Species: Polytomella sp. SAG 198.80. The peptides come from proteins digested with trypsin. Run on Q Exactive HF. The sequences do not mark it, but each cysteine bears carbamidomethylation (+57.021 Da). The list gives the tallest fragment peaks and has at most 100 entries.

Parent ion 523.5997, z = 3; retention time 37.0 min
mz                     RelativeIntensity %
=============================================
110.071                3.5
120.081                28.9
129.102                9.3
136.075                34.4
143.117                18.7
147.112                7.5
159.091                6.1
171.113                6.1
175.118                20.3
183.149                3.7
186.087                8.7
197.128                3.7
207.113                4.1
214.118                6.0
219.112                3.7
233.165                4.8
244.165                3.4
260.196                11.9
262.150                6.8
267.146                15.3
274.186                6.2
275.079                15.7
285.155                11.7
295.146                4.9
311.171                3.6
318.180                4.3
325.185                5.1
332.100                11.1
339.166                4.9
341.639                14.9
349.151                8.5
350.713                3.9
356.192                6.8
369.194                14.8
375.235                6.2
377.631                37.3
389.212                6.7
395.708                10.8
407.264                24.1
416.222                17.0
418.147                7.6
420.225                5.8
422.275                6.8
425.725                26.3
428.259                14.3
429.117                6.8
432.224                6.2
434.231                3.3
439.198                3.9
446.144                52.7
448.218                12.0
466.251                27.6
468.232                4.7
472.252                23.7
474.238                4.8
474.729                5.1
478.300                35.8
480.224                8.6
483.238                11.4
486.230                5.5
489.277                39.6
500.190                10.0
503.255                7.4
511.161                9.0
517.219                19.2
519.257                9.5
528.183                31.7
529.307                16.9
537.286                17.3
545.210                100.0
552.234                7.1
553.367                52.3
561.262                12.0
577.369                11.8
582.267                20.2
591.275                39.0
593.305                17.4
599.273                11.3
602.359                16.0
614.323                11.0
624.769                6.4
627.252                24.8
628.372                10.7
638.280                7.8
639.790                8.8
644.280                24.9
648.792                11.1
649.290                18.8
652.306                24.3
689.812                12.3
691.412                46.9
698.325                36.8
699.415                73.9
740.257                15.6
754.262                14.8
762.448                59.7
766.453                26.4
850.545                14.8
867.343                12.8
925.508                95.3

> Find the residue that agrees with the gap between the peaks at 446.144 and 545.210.
Peak-to-peak difference 99.066; matches valine (V), residue mass 99.068.

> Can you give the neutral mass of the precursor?
The neutral mass is 1567.777 Da, from (m/z − 1.00728) × 3.

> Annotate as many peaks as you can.
F immonium: 120.08
y1-H2O: 129.10
Y immonium: 136.08
y1: 147.11
y2: 260.20
b2: 275.08
int. ANV: 285.16
int. VAF: 318.18
b3: 332.10
int. YAN: 349.15
int. ANVA: 356.19
y3: 407.26
a4: 418.15
b4-NH3: 429.12
int. NVAF: 432.22
b4: 446.14
int. VYAN: 448.22
y4: 478.30
a5: 517.22
b5-NH3: 528.18
b5: 545.21
y5: 577.37
b6-NH3: 627.25
b6: 644.28
y6: 691.41
y7: 762.45
y8: 925.51

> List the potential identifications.
* NCGNVVYANVAFLK (confidence 99%)

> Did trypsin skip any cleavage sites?
It has none.

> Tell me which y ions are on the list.
y1, y2, y3, y4, y5, y6, y7 and y8.

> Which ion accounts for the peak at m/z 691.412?
The peak at m/z 691.412 is the ion y6, which here means the last 6 residues (NVAFLK), charge 1+.